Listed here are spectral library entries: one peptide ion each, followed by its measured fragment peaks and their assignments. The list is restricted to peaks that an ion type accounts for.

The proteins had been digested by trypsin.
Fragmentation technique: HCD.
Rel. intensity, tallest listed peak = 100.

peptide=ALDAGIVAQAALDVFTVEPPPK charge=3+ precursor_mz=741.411
1. 1312.718	3 y12+
2. 1241.674	5 y11+
3. 1209.651	3 b13+
4. 1128.599	10 y10+
5. 1013.575	6 y9+
6. 981.541	6 b11+
7. 914.502	25 y8+
8. 910.503	9 b10+
9. 839.467	6 b9+
10. 767.433	23 y7+
11. 711.410	5 b8+
12. 666.384	10 y6+
13. 640.368	8 b7+
14. 567.318	8 y5+
15. 549.304	8 y5-H2O+
16. 541.299	12 b6+
17. 513.309	5 a6+
18. 438.273	100 y4+
19. 428.212	15 b5+
20. 412.259	3 internal IVAQ
21. 371.193	7 b4+
22. 370.208	3 internal VAQA
23. 357.178	9 internal LDAG
24. 342.178	3 internal AQAA
25. 341.220	30 y3+
26. 300.156	19 b3+
27. 299.173	5 internal VAQ
28. 271.142	6 internal AQA
29. 244.166	11 y2+
30. 244.094	7 internal DAG
31. 242.151	6 internal AGI
32. 229.119	6 internal LD
33. 201.125	4 internal TV
34. 200.104	9 internal AQ
35. 195.114	4 internal PP
36. 185.129	17 b2+
37. 173.130	5 internal TV-CO
38. 171.114	4 y3++
39. 157.134	28 a2+
40. 147.113	4 y1+
41. 129.103	4 y1-H2O+
42. 120.081	29 immonium F
Posterior probability: 90%